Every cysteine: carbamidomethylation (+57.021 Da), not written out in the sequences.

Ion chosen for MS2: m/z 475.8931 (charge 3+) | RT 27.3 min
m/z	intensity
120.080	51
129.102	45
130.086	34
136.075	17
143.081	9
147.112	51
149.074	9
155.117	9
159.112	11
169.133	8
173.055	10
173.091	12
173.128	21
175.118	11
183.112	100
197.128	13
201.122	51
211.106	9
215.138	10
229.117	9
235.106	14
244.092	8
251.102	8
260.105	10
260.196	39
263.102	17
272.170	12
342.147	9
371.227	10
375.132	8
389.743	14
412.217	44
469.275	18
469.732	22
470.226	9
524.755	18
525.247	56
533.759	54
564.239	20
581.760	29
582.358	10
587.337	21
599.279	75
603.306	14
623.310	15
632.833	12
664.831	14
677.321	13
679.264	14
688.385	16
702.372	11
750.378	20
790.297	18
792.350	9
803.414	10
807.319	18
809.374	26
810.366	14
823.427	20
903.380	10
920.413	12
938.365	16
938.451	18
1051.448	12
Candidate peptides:
  EVMQDYRDELK (confidence 99%)
Chemical formula: C60H96N16O22S | Error: -2.2 ppm | Cleavages seen: 6 of 10 | Protein: Condensin-2 complex subunit D3 (NCAPD3, P42695) | Position in protein: 1229-1239 | Organism: Homo sapiens | Stretches of unproven order: E1-V2, Y6-E9
Peaks accounted for:
m/z 599.279: y9^2
m/z 525.247: y8-NH3^2
m/z 533.759: y8^2
m/z 147.112: y1
m/z 201.122: a2
m/z 129.102: y1-H2O
m/z 412.217: y6^2
m/z 260.196: y2
m/z 130.086: y1-NH3
m/z 469.732: y7^2
m/z 564.239: internal YRDE
m/z 823.427: y6
m/z 524.755: y8-H2O^2
m/z 938.451: y7
m/z 136.075: Imm-Y
m/z 371.227: y3-H2O
m/z 260.105: internal MQ
m/z 211.106: b2-H2O
m/z 229.117: b2
m/z 342.147: b3-H2O
m/z 375.132: internal MQD
m/z 244.092: internal QD

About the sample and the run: Derived from Homo sapiens. Experimental condition: run type: fraction series; strain: HEK293; material: cells; dose: 1 mg peptide; fraction: 01. Digestion protease: trypsin. Fragmentation was done with HCD.